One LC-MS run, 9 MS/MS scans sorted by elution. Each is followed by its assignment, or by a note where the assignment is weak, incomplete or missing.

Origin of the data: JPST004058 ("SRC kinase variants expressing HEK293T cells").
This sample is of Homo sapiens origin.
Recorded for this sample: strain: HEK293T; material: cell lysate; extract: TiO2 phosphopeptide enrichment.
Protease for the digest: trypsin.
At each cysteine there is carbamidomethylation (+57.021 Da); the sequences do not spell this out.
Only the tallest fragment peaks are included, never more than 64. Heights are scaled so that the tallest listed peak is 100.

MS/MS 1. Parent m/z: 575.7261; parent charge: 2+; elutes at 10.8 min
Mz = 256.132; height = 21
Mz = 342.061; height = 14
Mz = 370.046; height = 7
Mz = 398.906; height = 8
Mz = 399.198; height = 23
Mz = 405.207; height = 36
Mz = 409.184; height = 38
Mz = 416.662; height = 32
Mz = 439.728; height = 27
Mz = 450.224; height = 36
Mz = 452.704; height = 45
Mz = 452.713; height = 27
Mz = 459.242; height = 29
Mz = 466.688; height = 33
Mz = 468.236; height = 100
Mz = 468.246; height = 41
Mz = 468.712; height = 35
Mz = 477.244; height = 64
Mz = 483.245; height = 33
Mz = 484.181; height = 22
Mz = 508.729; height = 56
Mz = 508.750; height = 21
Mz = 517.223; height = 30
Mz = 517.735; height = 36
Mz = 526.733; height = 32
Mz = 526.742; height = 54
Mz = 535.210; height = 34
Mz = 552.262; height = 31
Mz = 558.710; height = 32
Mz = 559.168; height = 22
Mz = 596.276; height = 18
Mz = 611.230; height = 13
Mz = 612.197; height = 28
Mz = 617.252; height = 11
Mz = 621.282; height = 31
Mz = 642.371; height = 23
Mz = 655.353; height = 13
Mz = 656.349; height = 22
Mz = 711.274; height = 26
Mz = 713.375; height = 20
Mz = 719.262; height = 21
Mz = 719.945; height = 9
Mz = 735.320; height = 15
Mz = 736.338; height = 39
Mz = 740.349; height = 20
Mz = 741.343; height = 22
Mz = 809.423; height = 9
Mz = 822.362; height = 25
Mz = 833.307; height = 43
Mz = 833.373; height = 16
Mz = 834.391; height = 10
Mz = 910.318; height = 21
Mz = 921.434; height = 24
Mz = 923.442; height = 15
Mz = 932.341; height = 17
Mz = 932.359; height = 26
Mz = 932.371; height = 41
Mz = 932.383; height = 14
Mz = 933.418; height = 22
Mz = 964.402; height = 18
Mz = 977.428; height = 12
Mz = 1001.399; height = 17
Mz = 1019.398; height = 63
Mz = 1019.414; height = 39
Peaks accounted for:
552.262,y_6
719.262,y_7
833.307,y_8
932.371,y_9
466.688,y_9 2+
1019.398,y_10
621.282,y_7-H3PO4
735.320,y_8-H3PO4
834.391,y_9-H3PO4
921.434,y_10-H3PO4
1001.399,y_10-H2O
526.733,prec-H3PO4 2+
Hits:
1. MSVNS[Phospho]GSSSSK	more likely than not
2. MSVNSGS[Phospho]SSSK	less likely
The site of the modification is ambiguous.

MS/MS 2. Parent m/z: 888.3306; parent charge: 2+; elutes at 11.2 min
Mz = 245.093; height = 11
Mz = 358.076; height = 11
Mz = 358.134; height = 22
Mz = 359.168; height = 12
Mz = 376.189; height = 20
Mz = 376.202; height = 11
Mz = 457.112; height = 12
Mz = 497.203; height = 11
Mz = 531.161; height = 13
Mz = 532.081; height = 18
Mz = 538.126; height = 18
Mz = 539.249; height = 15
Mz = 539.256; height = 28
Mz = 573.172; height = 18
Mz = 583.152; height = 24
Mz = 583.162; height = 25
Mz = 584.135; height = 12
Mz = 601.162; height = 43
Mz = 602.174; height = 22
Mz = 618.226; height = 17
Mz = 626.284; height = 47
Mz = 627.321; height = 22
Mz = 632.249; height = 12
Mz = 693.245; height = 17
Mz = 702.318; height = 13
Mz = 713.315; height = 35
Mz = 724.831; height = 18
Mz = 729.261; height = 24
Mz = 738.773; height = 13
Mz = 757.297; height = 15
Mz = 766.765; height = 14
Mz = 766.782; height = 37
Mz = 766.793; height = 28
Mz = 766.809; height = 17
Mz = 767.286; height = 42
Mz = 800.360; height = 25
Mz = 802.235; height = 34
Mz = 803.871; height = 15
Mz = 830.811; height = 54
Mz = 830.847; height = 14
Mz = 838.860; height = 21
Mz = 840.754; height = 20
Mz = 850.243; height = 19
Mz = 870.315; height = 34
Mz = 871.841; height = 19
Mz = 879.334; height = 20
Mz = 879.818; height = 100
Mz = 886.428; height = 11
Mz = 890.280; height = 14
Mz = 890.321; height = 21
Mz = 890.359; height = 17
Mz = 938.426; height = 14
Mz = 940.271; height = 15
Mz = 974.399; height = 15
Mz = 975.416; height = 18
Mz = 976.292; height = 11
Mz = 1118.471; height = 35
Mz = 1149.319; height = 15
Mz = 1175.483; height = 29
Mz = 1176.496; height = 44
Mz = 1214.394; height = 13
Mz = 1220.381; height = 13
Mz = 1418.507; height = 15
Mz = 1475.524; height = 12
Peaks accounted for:
376.189,y_4
539.256,y_5
626.284,y_6
713.315,y_7
800.360,y_8
974.399,y_10
1118.471,y_12
1175.483,y_13
1418.507,y_14
1475.524,y_15
766.782,y_16 2+
830.811,y_17 2+
359.168,y_4-NH3
729.261,y_15-H2O 2+
583.152,b_5-NH3
838.860,prec-H3PO4 2+
879.334,prec-NH3 2+
358.076,GGY[Phospho] internal
767.286,y_16 2+ iso1
1176.496,y_13 iso1
Hits:
1. NQGGY[Phospho]GGSSSSSSYGSGR as its M+1 isotope	highly likely
Matched intensity: 39%; Residues whose order the peaks leave open: G7-S8, G15-R18

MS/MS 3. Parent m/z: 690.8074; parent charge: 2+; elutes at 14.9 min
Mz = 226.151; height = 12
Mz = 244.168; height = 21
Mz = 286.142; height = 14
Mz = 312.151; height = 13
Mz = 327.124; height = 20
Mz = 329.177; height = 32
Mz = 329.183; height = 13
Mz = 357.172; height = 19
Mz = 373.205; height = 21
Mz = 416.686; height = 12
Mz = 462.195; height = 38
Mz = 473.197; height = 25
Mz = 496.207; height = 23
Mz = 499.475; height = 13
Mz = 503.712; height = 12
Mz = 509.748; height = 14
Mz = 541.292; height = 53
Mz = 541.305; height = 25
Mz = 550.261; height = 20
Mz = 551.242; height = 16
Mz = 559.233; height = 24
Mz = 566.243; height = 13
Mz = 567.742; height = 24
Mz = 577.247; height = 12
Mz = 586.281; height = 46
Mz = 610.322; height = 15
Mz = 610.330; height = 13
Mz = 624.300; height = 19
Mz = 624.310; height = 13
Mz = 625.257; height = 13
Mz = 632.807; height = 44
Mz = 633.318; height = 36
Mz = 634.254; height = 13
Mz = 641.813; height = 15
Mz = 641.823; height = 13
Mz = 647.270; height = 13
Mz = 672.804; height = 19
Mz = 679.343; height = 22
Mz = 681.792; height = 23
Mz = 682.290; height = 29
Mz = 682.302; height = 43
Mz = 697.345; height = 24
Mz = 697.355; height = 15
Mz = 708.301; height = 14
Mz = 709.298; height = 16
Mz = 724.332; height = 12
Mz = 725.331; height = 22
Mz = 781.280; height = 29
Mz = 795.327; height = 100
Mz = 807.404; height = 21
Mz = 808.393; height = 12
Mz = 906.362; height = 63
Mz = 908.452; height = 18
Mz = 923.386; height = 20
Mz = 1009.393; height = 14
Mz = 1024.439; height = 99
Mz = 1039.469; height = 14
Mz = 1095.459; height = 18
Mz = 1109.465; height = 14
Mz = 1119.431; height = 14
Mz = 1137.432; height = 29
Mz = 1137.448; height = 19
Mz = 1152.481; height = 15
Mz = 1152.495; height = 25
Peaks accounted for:
244.168,y_2
373.205,y_3
541.292,y_5
708.301,y_6
795.327,y_7
923.386,y_8
462.195,y_8 2+
1024.439,y_9
1095.459,y_10
1152.495,y_11
634.254,y_12 2+
286.142,b_3
357.172,b_4
586.281,b_6
1137.448,b_11
610.322,y_6-H3PO4
697.355,y_7-H3PO4
906.362,y_8-NH3
503.712,y_9-H2O 2+
567.742,y_11-H2O 2+
625.257,y_12-H2O 2+
1039.469,b_11-H3PO4
1119.431,b_11-H2O
329.183,a_4
641.813,prec-H3PO4 2+
681.792,prec-H2O 2+
682.290,prec-NH3 2+
Hits:
1. IDGATQSS[Phospho]PAEPK	almost certain
Matched intensity: 51%; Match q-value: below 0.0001; Residues whose order the peaks leave open: P9-A10, P12-K13

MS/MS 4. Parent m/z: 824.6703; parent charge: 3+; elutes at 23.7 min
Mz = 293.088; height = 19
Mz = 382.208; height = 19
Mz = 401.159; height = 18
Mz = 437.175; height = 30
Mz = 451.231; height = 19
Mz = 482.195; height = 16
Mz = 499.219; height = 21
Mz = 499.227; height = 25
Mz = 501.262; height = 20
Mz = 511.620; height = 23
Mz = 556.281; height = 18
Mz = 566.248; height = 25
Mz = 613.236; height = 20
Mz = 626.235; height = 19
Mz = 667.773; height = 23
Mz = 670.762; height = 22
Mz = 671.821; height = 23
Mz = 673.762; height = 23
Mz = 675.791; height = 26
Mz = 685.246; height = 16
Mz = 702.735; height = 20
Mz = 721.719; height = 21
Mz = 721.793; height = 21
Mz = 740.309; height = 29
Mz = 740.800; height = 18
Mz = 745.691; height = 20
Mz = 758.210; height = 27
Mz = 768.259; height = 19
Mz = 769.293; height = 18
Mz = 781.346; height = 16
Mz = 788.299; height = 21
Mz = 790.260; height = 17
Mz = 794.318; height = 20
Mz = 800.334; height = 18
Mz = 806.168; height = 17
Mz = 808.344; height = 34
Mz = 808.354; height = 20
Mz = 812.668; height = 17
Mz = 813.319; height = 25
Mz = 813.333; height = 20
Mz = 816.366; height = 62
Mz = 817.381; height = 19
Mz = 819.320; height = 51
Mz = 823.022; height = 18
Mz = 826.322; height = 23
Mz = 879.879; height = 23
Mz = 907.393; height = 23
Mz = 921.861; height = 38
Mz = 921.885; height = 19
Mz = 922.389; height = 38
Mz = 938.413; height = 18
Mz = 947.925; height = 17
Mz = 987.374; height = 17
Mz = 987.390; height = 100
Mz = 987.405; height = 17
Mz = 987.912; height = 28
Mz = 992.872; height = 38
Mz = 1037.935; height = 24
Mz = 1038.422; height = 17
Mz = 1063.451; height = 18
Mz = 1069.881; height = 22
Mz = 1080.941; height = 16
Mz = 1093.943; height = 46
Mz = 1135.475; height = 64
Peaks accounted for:
907.393,y_9
921.861,y_16 2+
987.390,y_17 2+
1093.943,y_19 2+
499.227,b_5
482.195,b_5-NH3
613.236,b_6-NH3
813.333,b_8-H2O
Hits:
1. GNNNVMSNYEAY[Phospho]KPSTGAM[Oxidation]GDR	less likely
2. GNNNVMSNY[Phospho]EAYKPSTGAM[Oxidation]GDR	less likely
The site of the modification is ambiguous.

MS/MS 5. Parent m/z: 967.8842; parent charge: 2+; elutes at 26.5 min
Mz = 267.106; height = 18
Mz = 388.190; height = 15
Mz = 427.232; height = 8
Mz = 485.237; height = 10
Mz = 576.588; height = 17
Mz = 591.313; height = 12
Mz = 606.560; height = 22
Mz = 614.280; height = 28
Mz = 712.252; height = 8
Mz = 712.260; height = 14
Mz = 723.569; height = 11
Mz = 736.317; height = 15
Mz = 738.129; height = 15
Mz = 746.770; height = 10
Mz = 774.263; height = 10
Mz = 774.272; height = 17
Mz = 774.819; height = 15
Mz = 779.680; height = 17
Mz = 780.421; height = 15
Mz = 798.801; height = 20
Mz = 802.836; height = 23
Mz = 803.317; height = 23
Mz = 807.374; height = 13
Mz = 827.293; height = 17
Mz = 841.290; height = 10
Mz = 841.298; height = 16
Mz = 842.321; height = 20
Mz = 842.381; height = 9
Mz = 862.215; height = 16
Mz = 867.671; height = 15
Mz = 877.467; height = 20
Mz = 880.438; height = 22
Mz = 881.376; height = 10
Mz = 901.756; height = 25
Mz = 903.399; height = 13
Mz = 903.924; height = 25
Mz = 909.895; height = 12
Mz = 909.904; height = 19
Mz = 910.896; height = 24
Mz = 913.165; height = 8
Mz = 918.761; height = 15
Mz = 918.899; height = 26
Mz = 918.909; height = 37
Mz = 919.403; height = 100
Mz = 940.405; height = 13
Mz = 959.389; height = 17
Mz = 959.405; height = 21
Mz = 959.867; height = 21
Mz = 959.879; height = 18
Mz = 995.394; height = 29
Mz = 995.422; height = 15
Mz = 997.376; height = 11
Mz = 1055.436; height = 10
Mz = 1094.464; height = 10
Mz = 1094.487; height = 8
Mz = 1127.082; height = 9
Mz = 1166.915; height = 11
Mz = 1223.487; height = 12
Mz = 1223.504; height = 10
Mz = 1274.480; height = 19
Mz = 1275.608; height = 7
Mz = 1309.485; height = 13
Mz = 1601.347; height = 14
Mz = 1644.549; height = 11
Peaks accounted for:
736.317,y_6
995.394,y_9
1094.464,y_10
1223.504,y_11
712.252,b_7
841.298,b_8
842.381,b_9-H3PO4
1309.485,b_13-H2O
Hits:
1. AGSISS[Phospho]EEVDGSQGNMMR	about even
2. AGSIS[Phospho]SEEVDGSQGNMMR	less likely
3. AGS[Phospho]ISSEEVDGSQGNMMR	less likely
The site of the modification is ambiguous.

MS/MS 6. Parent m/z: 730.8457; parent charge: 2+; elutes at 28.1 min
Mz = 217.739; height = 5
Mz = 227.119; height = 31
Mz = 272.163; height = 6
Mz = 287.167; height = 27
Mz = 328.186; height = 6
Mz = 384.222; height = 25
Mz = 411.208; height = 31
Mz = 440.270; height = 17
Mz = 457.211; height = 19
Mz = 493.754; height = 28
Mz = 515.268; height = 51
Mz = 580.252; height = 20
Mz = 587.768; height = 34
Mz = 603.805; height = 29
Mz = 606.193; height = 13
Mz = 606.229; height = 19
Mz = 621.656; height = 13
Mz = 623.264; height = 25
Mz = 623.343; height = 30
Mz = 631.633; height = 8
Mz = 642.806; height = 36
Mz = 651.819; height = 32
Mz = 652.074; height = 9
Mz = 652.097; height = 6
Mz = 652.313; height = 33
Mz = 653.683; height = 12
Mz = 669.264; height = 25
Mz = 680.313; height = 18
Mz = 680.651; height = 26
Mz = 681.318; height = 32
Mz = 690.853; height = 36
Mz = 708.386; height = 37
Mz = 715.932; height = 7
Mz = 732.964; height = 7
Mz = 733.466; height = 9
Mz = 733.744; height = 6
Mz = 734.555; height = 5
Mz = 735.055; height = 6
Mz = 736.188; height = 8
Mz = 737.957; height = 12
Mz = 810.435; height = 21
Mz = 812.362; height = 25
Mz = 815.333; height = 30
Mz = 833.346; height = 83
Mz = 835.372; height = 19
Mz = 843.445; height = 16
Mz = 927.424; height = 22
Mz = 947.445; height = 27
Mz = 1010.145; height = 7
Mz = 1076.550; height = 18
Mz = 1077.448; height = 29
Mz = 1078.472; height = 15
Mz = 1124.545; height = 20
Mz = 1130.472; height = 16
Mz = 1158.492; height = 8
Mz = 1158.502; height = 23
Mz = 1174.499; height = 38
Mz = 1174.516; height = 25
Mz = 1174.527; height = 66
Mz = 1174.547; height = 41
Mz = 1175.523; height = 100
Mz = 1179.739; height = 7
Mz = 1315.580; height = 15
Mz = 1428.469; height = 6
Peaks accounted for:
606.229,y_4
833.346,y_6
1077.448,y_8
1174.516,y_9
587.768,y_9 2+
651.819,y_10 2+
680.313,y_11 2+
287.167,b_3
384.222,b_4
515.268,b_5
815.333,y_6-H2O
642.806,y_10-H2O 2+
Hits:
1. TGKPMINLY[Phospho]TDK	highly likely
2. TGKPMINLYT[Phospho]DK	less likely
The site of the modification is ambiguous.
Matched intensity: 28%; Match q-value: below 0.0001; Residues whose order the peaks leave open: N7-L8, Y9-K12

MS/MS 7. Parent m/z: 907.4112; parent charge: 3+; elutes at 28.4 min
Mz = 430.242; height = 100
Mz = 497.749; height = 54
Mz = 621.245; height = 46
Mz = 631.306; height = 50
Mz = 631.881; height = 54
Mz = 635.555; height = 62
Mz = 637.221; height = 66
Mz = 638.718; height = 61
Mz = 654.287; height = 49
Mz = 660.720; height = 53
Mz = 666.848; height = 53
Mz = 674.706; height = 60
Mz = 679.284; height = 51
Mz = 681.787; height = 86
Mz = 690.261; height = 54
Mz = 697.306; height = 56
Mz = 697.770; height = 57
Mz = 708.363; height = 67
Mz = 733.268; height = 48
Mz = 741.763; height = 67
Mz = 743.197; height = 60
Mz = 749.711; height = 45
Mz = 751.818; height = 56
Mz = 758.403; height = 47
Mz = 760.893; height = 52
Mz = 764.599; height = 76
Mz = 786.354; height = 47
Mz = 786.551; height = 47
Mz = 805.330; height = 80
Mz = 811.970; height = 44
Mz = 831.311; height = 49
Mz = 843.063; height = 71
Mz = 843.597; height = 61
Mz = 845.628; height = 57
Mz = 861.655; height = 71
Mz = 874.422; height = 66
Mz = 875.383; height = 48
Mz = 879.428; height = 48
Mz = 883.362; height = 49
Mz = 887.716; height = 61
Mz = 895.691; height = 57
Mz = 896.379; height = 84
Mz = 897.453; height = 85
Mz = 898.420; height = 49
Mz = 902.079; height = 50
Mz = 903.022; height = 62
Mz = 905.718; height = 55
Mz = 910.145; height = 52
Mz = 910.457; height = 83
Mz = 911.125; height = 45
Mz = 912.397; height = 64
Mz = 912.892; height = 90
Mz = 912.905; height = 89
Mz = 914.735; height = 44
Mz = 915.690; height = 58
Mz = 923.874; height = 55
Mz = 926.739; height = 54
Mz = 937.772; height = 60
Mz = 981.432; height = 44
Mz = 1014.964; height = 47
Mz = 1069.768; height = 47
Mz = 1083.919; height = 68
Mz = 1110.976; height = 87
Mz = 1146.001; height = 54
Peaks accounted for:
430.242,y_4
912.397,y_16 2+
897.453,b_8
497.749,b_9 2+
666.848,b_12 2+
981.432,b_17 2+
1146.001,b_20 2+
879.428,b_8-H2O
912.892,y_16 2+ iso1
912.905,y_16 2+ iso1
Hits:
1. IRGPEESQPPQLY[Phospho]AADEEEAPGTR	about even

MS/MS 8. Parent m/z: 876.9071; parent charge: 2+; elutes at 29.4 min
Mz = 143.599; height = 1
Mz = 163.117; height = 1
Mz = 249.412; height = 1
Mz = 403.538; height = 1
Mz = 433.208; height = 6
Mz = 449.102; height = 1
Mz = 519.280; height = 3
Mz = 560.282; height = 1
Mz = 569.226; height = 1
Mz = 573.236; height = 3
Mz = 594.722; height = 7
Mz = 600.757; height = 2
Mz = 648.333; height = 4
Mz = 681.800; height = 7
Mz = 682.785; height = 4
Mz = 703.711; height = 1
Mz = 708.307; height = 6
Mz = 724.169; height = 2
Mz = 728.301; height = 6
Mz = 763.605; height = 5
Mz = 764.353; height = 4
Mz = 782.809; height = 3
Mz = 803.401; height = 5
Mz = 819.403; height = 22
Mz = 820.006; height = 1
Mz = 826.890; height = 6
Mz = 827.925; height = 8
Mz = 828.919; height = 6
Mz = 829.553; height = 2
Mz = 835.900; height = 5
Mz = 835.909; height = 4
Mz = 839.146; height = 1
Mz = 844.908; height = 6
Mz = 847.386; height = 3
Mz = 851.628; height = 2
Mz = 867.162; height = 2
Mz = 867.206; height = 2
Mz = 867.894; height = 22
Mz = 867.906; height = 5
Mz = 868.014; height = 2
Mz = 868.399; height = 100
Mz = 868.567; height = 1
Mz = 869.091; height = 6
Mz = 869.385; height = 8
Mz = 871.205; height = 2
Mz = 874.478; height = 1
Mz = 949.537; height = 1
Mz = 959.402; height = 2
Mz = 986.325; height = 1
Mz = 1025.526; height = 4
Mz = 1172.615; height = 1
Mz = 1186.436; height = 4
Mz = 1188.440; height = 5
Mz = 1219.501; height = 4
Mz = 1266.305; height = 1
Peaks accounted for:
519.280,y_4
648.333,y_5
1188.440,y_9
594.722,y_9 2+
764.353,y_12 2+
959.402,b_8-NH3
827.925,prec-H3PO4 2+
867.906,prec-H2O 2+
868.399,prec-NH3 2+
Hits:
1. QPLLLS[Phospho]EDEEDTKR	about even
2. QPLLLSEDEEDT[Phospho]KR	less likely
The site of the modification is ambiguous.

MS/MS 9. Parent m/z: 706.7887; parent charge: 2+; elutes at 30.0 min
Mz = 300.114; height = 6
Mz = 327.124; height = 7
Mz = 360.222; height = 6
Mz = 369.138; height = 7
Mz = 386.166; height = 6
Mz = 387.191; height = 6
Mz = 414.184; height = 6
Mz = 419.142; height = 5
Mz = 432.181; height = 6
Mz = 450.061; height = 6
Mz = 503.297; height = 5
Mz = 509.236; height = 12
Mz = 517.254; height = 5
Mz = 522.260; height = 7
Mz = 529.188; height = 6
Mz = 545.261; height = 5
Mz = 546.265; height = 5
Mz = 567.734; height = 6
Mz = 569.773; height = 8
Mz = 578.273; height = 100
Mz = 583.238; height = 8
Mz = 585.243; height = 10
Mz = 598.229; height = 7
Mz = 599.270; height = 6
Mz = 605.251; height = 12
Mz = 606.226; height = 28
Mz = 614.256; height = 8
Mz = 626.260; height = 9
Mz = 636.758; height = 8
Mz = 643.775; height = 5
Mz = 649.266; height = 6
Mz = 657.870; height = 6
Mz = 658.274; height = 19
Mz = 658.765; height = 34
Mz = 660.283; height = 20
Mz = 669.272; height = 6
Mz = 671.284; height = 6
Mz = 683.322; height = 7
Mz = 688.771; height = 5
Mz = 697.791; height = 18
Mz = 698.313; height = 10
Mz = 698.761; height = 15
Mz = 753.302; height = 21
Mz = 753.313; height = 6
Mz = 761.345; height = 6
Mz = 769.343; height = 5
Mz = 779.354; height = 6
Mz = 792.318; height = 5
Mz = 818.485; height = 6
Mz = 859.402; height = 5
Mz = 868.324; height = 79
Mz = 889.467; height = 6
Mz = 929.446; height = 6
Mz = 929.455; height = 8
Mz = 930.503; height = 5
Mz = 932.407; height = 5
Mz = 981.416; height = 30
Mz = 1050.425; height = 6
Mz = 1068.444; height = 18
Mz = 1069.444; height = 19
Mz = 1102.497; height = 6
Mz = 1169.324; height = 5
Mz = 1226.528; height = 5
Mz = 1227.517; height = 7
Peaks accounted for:
606.226,y_4
753.302,y_5
868.324,y_6
981.416,y_7
1068.444,y_8
585.243,y_9 2+
1226.528,y_10
671.284,y_11 2+
432.181,b_5
545.261,b_6
660.283,b_7
1050.425,y_8-H2O
605.251,y_10-NH3 2+
327.124,b_4-H2O
697.791,prec-H2O 2+
1069.444,y_8 iso1
Hits:
1. ADGTSLDFSTY[Phospho]R	almost certain
Matched intensity: 39%; Residues whose order the peaks leave open: S9-R12